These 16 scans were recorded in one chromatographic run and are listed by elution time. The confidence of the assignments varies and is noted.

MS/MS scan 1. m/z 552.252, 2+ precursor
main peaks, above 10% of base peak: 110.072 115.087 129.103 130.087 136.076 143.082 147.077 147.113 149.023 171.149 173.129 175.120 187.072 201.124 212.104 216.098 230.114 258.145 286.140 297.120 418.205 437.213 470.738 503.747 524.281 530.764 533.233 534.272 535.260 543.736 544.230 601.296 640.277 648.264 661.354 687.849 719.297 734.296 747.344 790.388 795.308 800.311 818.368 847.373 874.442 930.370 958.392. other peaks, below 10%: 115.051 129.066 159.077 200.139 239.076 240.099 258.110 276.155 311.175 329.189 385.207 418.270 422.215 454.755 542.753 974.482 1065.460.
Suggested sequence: ADVVAN[+0.9840]DAGDR (confidence 0.99)
Formula: C43H70N14O20; Share of listed intensity explained: 31%; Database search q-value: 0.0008; Measured neutral mass: 1102.489 Da
Interpreted peaks: 159.077 is a2; 175.120 is y1; 187.072 is b2; 258.145 is a3; 286.140 is b3; 385.207 is b4; 418.205 is y4; 533.233 is y5; 543.736 is parent-NH3²⁺; 648.264 is y6; 719.297 is y7; 818.368 is y8

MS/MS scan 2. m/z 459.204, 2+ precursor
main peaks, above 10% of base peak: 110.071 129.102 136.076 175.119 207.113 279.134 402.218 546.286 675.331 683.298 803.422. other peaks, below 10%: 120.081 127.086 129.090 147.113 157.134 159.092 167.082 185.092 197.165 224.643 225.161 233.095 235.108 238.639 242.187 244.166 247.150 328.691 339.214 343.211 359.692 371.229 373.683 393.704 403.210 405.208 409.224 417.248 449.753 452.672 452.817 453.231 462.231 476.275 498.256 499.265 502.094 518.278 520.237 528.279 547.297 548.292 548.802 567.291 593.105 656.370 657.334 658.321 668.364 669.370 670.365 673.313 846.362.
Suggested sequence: AYYDTER (confidence 0.80); anything else (confidence 0.20)
Measured neutral mass: 916.393 Da
Interpreted peaks: 136.076 is imm(Y); 175.119 is y1; 207.113 is a2; 235.108 is b2; 405.208 is y3; 520.237 is y4; 683.298 is y5; 846.362 is y6

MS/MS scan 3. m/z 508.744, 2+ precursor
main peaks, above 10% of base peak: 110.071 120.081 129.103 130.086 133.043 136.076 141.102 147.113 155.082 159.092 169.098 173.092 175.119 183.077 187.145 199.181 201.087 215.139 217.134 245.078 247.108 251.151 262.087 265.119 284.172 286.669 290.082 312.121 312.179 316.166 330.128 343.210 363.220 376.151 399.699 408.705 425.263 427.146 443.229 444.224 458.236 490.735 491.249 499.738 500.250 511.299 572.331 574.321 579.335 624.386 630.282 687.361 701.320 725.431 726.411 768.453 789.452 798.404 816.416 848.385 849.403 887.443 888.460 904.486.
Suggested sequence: C[+57.0215]EFGPLHR via the M+1 peak (confidence 0.98)
Formula: C44H66N14O12S; Share of listed intensity explained: 18%; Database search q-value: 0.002; Measured neutral mass: 1015.473 Da (M+1 peak)
Interpreted peaks: 110.071 is imm(H); 120.081 is imm(F); 133.043 is a1; 175.119 is y1; 262.087 is a2; 290.082 is b2; 312.179 is y2; 425.263 is y3; 579.335 is y5; 726.411 is y6

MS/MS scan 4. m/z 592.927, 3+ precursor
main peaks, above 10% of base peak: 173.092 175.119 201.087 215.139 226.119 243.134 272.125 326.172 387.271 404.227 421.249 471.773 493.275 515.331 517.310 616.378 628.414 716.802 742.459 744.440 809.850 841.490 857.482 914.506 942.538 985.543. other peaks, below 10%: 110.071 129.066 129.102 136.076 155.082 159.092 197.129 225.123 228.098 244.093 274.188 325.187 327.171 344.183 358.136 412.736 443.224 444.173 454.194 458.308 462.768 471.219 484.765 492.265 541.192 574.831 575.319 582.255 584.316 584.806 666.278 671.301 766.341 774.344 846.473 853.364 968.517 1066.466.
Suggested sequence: ASSVTTFTGEPNMC[+57.0215]PR and a sodium ion in place of a proton (+21.982 Da), position not fixed by the fragments (confidence 0.40); anything else (confidence 0.60)
Measured neutral mass: 1775.759 Da
Interpreted peaks: 175.119 is y1; 228.098 is b3-H2O; 327.171 is b4-H2O; 666.278 is y11²⁺; 716.802 is y12²⁺; 766.341 is y13²⁺; 774.344 is y6; 809.850 is y14²⁺; 853.364 is y15²⁺

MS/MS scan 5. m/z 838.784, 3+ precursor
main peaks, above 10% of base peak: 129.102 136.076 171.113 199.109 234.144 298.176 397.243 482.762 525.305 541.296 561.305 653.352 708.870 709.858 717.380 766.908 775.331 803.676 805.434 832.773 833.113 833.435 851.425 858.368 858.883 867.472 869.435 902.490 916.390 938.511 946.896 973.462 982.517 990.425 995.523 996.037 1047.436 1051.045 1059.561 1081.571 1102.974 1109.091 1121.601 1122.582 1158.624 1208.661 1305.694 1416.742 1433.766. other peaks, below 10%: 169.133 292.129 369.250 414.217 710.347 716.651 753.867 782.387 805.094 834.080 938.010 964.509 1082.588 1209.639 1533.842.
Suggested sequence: TPVVQN[+0.9840]AASIVQPSPAHVGQQGLSK (confidence 0.98)
Formula: C109H180N32O36; Share of listed intensity explained: 63%; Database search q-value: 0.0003; Measured neutral mass: 2513.330 Da
Interpreted peaks: 129.102 is y1-H2O; 171.113 is a2; 199.109 is b2; 234.144 is y2; 298.176 is b3; 369.250 is a4; 397.243 is b4; 525.305 is b5; 561.305 is y11²⁺; 653.352 is y13²⁺; 708.870 is y14-NH3²⁺; 717.380 is y7; 766.908 is y15²⁺; 832.773 is parent-H2O³⁺; 833.113 is parent-NH3³⁺; 851.425 is b9-H2O; 869.435 is b9; 902.490 is y18²⁺; 938.010 is y19²⁺; 938.511 is y19²⁺ 13C; 964.509 is b10-H2O; 982.517 is b10; 995.523 is y20²⁺; 1051.045 is y21-NH3²⁺; 1059.561 is y21²⁺; 1081.571 is b11; 1109.091 is y22²⁺; 1121.601 is y11; 1158.624 is y23²⁺; 1208.661 is y12; 1209.639 is b12; 1305.694 is y13; 1416.742 is y14-NH3; 1433.766 is y14

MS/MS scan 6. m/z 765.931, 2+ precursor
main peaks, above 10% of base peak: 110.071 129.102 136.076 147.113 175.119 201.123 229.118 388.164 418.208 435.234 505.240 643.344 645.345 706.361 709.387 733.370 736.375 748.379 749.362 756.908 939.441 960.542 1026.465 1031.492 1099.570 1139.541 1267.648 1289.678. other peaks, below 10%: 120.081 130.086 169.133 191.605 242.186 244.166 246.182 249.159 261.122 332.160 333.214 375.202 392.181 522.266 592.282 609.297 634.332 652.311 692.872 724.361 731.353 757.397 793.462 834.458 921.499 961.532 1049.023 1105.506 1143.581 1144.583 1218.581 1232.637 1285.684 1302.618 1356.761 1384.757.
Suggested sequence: LKGPDINLPEVSVK plus a sodium ion in place of a proton (+21.982 Da), site not determined (confidence 0.90)
Measured neutral mass: 1529.847 Da
Interpreted peaks: 129.102 is y1-H2O; 130.086 is y1-NH3; 147.113 is y1; 242.186 is b2; 246.182 is y2; 333.214 is y3; 634.332 is b12-H2O²⁺; 643.344 is b12²⁺; 645.345 is y12²⁺; 692.872 is b13²⁺; 709.387 is y13²⁺; 1099.570 is b10; 1232.637 is y11; 1267.648 is b12-H2O; 1285.684 is b12; 1289.678 is y12; 1356.761 is a13; 1384.757 is b13

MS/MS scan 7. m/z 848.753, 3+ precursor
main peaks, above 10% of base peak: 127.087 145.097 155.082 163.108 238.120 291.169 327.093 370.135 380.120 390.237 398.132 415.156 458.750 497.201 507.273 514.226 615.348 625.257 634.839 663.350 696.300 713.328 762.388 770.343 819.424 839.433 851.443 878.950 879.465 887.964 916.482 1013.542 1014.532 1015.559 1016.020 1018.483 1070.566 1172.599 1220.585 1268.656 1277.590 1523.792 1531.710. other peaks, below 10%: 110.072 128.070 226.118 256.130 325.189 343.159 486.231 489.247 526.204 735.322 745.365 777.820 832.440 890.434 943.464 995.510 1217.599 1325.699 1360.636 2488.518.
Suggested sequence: unknown
Measured neutral mass: 2543.237 Da

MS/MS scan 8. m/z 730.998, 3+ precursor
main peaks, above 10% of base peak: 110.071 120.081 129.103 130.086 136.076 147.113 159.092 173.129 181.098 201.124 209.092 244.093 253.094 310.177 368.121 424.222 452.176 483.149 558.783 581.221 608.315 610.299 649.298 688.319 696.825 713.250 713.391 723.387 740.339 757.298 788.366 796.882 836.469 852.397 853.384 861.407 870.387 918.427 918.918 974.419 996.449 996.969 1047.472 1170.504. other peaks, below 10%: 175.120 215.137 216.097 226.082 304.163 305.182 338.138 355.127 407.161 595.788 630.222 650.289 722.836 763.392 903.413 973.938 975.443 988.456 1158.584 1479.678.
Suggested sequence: EPENEISSDCNHLLWNYK (confidence 0.99)
Formula: C95H139N25O33S; Share of listed intensity explained: 64%; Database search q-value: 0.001; Measured neutral mass: 2189.972 Da
Interpreted peaks: 110.071 is imm(H); 129.103 is y1-H2O; 130.086 is y1-NH3; 136.076 is imm(Y); 147.113 is y1; 159.092 is imm(W); 173.129 is int IS-CO; 201.124 is int IS; 209.092 is b2-H2O; 216.097 is int EN-CO; 226.082 is int EN-H2O; 244.093 is int EN; 310.177 is y2; 338.138 is b3-H2O; 424.222 is y3; 452.176 is b4-H2O; 581.221 is b5-H2O; 595.788 is y9²⁺; 610.299 is y4; 688.319 is y11-NH3²⁺; 696.825 is y11²⁺; 723.387 is y5; 740.339 is y12²⁺; 788.366 is y13-NH3²⁺; 796.882 is y13²⁺; 836.469 is y6; 852.397 is y14-H2O²⁺; 861.407 is y14²⁺; 918.427 is y15²⁺; 973.938 is y16-H2O²⁺; 974.419 is y16-NH3²⁺; 1479.678 is y12

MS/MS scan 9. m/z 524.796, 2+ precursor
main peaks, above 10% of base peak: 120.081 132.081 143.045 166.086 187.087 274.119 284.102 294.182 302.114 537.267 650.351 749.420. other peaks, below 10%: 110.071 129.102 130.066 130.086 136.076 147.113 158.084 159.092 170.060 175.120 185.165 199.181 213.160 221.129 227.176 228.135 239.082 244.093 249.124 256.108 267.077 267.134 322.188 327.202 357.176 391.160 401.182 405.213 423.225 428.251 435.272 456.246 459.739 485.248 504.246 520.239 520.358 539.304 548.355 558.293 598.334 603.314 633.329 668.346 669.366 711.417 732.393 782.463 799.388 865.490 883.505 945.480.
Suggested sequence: LLAHLYATF (confidence 0.85); anything else (confidence 0.15)
Formula: C52H77N11O12; Share of listed intensity explained: 14%; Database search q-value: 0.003; Measured neutral mass: 1047.577 Da; Cleavage: one end was not made by the enzyme
Interpreted peaks: 110.071 is imm(H); 120.081 is imm(F); 136.076 is imm(Y); 166.086 is y1; 199.181 is a2; 227.176 is b2; 249.124 is y2-H2O; 267.134 is y2; 435.272 is b4; 520.358 is a5; 548.355 is b5; 711.417 is b6; 782.463 is b7; 865.490 is b8-H2O; 883.505 is b8

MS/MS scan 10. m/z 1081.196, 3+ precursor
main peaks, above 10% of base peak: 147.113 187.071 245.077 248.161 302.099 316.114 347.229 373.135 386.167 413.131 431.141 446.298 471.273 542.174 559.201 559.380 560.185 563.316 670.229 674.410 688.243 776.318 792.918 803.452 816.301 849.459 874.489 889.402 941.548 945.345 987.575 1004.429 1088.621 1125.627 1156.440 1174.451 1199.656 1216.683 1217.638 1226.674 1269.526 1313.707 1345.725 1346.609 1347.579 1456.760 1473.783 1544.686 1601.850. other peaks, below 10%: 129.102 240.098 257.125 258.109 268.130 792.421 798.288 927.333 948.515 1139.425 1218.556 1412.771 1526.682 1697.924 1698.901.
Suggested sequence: RDTSSNDIN[+0.9840]GGVEPTPSTVSTPSPSADLLGLR (confidence 0.90)
Formula: C134H221N39O54; Share of listed intensity explained: 23%; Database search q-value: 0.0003; Measured neutral mass: 3240.566 Da
Interpreted peaks: 471.273 is y9²⁺; 563.316 is y11²⁺; 776.318 is b7; 792.421 is y16-NH3²⁺; 792.918 is y16-NH3²⁺ 13C; 849.459 is y17²⁺; 889.402 is b8; 941.548 is y9; 948.515 is y19²⁺; 1004.429 is b9; 1125.627 is y11; 1226.674 is y12; 1313.707 is y13; 1412.771 is y14; 1526.682 is b15-H2O; 1544.686 is b15; 1697.924 is y17

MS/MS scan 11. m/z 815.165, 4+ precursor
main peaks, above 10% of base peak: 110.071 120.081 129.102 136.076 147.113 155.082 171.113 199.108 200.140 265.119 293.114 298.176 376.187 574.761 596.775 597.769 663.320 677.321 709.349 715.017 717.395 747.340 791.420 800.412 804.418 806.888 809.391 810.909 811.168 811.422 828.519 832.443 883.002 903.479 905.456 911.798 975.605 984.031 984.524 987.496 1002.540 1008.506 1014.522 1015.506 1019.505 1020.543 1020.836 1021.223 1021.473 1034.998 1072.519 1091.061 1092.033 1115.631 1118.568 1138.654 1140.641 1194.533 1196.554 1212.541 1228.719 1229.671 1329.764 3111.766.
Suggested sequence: [+26.0157]-TAVIDHHNYDVSDLGQHTLIVADTENLLK (confidence 0.70); anything else (confidence 0.30)
Measured neutral mass: 3256.631 Da
Interpreted peaks: 110.071 is imm(H); 129.102 is y1-H2O; 136.076 is imm(Y); 147.113 is y1; 171.113 is a2; 199.108 is b2; 298.176 is b3; 596.775 is b10²⁺; 677.321 is b18³⁺; 715.017 is b19³⁺; 747.340 is b13²⁺; 800.412 is b7; 810.909 is parent-NH3⁴⁺; 832.443 is y7; 883.002 is y16²⁺; 903.479 is y8; 984.031 is y18²⁺; 984.524 is y9-H2O; 987.496 is y26³⁺; 1002.540 is y9; 1091.061 is y20²⁺; 1115.631 is y10; 1228.719 is y11; 1329.764 is y12

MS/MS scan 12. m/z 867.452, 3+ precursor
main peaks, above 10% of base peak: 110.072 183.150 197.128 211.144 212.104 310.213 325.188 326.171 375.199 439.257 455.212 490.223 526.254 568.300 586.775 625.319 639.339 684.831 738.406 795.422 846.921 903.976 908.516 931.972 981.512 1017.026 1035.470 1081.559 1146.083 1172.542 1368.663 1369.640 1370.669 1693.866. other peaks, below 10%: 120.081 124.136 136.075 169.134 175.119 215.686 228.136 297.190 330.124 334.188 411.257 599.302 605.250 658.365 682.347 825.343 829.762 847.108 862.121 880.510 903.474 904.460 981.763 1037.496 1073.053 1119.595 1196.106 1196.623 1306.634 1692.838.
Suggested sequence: LPVEEAVGIPNIPVHPIGYN[+0.9840]DAER (confidence 0.98)
Formula: C117H182N30O37; Share of listed intensity explained: 85%; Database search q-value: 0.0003; Measured neutral mass: 2599.334 Da
Interpreted peaks: 110.072 is imm(H); 136.075 is imm(Y); 169.134 is int PV-CO; 175.119 is y1; 183.150 is a2; 197.128 is int PV; 211.144 is b2; 212.104 is int PN; 228.136 is int NI; 310.213 is b3; 325.188 is int IPN; 326.171 is int PVE; 334.188 is int PVH; 375.199 is y3; 439.257 is b4; 455.212 is int PVEE; 490.223 is y4; 526.254 is int PVEEA; 568.300 is b5; 586.775 is y10²⁺; 605.250 is y5; 625.319 is int PVEEAV; 639.339 is b6; 658.365 is int PNIPVH; 684.831 is y12²⁺; 738.406 is b7; 795.422 is b8; 825.343 is y7; 829.762 is y23³⁺; 846.921 is y15²⁺; 880.510 is a9; 903.474 is y16²⁺; 903.976 is y16²⁺ 13C; 908.516 is b9; 931.972 is y17²⁺; 981.512 is y18²⁺; 1017.026 is y19²⁺; 1035.470 is y9; 1073.053 is y20-NH3²⁺; 1081.559 is y20²⁺; 1119.595 is b11; 1146.083 is y21²⁺; 1172.542 is y10; 1368.663 is y12; 1692.838 is y15

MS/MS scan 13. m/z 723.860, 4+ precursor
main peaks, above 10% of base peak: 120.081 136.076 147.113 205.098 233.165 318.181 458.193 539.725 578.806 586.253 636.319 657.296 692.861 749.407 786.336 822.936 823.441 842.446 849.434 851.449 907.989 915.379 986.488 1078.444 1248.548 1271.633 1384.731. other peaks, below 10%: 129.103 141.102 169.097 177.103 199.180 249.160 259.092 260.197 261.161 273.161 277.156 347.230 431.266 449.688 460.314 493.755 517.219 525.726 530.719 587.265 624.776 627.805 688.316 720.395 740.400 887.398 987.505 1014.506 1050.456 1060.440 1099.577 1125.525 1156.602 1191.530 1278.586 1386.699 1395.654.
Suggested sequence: GRQEDAEEYLGFILN[+0.9840]GLHEEMLSLK (confidence 0.99)
Formula: C127H198N32O43S; Share of listed intensity explained: 92%; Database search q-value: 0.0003; Measured neutral mass: 2891.411 Da
Interpreted peaks: 120.081 is imm(F); 129.103 is y1-H2O; 136.076 is imm(Y); 147.113 is y1; 177.103 is int GF-CO; 205.098 is int GF; 233.165 is int FI-CO; 249.160 is int YL-CO; 259.092 is int EE; 260.197 is y2; 261.161 is int FI; 277.156 is int YL; 318.181 is int LGF; 347.230 is y3; 431.266 is int LGFI; 449.688 is b8-NH3²⁺; 458.193 is b8²⁺; 460.314 is y4; 493.755 is y8²⁺; 530.719 is b9-H2O²⁺; 539.725 is b9²⁺; 578.806 is y10²⁺; 586.253 is b5; 587.265 is b10-H2O²⁺; 624.776 is b11²⁺; 627.805 is y11-NH3²⁺; 636.319 is y11²⁺; 657.296 is b6; 692.861 is y12²⁺; 720.395 is y6; 740.400 is y13-H2O²⁺; 749.407 is y13²⁺; 786.336 is b7; 822.936 is y14²⁺; 823.441 is y14²⁺ 13C; 842.446 is y15-H2O²⁺; 849.434 is y7; 851.449 is y15²⁺; 907.989 is y16²⁺; 915.379 is b8; 986.488 is y8; 1060.440 is b9-H2O; 1078.444 is b9; 1099.577 is y9; 1156.602 is y10; 1191.530 is b10; 1248.548 is b11; 1271.633 is y11; 1384.731 is y12

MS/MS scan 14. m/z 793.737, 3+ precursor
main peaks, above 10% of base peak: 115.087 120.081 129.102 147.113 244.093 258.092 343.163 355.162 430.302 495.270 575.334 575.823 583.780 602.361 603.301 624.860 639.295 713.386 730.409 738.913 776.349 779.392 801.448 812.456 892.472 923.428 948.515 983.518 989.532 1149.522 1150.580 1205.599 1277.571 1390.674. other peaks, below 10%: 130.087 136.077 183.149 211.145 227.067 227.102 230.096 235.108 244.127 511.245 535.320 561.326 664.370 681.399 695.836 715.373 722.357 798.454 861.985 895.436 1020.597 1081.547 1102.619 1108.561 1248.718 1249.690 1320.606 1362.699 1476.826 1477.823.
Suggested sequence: IN[+0.9840]DRFEFPEQLPLDEFLQK (confidence 0.90)
Formula: C110H163N25O34; Share of listed intensity explained: 44%; Measured neutral mass: 2378.189 Da
Interpreted peaks: 120.081 is imm(F); 129.102 is y1-H2O; 130.087 is y1-NH3; 147.113 is y1; 355.162 is int PEQ; 495.270 is y8²⁺; 535.320 is y4; 639.295 is b10²⁺; 664.370 is y5; 695.836 is b11²⁺; 776.349 is b6; 779.392 is y6; 892.472 is y7; 895.436 is a7; 923.428 is b7; 989.532 is y8; 1102.619 is y9; 1149.522 is b9; 1277.571 is b10; 1390.674 is b11

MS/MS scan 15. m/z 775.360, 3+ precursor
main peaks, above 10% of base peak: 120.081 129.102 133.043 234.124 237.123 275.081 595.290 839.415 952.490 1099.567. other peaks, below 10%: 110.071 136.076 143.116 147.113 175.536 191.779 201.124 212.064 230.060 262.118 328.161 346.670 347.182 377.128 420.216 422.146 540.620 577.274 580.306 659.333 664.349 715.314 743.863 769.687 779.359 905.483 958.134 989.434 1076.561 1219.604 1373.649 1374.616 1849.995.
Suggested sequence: KFSTMPFLFC[+57.0215]NINNVC[+57.0215]NFA (confidence 0.90)
Formula: C105H154N26O28S3; Share of listed intensity explained: 67%; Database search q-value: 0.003; Measured neutral mass: 2323.058 Da; Cleavage: one end was not made by the enzyme
Interpreted peaks: 120.081 is imm(F); 133.043 is imm(C(cam)); 234.124 is int NF-CO; 237.123 is y2; 262.118 is int NF; 275.081 is int C[+57.0215]N; 328.161 is int NNV; 346.670 is b6²⁺; 420.216 is b7²⁺; 577.274 is b5-H2O; 595.290 is b5; 743.863 is b12²⁺; 769.687 is parent-NH3³⁺; 779.359 is int PFLFC[+57.0215]N; 839.415 is b7; 952.490 is b8; 1099.567 is b9; 1373.649 is b11

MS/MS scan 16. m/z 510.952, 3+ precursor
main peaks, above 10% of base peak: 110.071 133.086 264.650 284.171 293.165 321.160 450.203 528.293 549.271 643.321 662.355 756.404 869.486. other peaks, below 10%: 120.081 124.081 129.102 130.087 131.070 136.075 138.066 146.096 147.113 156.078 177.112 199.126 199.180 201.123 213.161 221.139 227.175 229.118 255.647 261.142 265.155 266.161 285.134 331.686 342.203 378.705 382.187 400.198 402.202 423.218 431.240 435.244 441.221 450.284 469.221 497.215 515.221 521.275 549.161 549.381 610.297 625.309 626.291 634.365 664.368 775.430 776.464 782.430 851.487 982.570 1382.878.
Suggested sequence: [+26.0157]-FFEVILIDPFHK (confidence 0.90)
Share of listed intensity explained: 86%; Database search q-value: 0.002; Measured neutral mass: 1529.834 Da
Interpreted peaks: 110.071 is imm(H); 120.081 is imm(F); 129.102 is y1-H2O; 130.087 is y1-NH3; 146.096 is a1; 147.113 is y1; 199.180 is int IL-CO; 201.123 is int EV-CO; 213.161 is int VI; 227.175 is int IL; 229.118 is int EV; 264.650 is y4²⁺; 266.161 is y2-H2O; 284.171 is y2; 285.134 is int FH; 293.165 is a2; 321.160 is b2; 342.203 is int EVI; 378.705 is y6²⁺; 382.187 is int PFH; 431.240 is y3; 435.244 is y7²⁺; 450.203 is b3; 497.215 is int DPFH; 521.275 is a4; 528.293 is y4; 549.271 is b4; 625.309 is y5-H2O; 626.291 is y5-NH3; 643.321 is y5; 662.355 is b5; 756.404 is y6; 869.486 is y7; 982.570 is y8

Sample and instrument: Organism of origin: Mus musculus. Nuclear/cytoplasmic protein kit extraction, sonication, acetone precipitation, trypsin digestion, DTT/IAA; nanoLC (EASY-nLC 1200, 25 cm C18, 90 min gradient) on Orbitrap Exploris 480 with FAIMS (-45/-65 V), DDA top-25 HCD. Sample details: material: primary myoblasts; genotype: floxed control (Tnf flox); time: 2 days differentiation; extract: nuclear protein fraction. The protein sample was treated with trypsin for digestion. Instrument used: Orbitrap Exploris 480. Fragmentation used: HCD.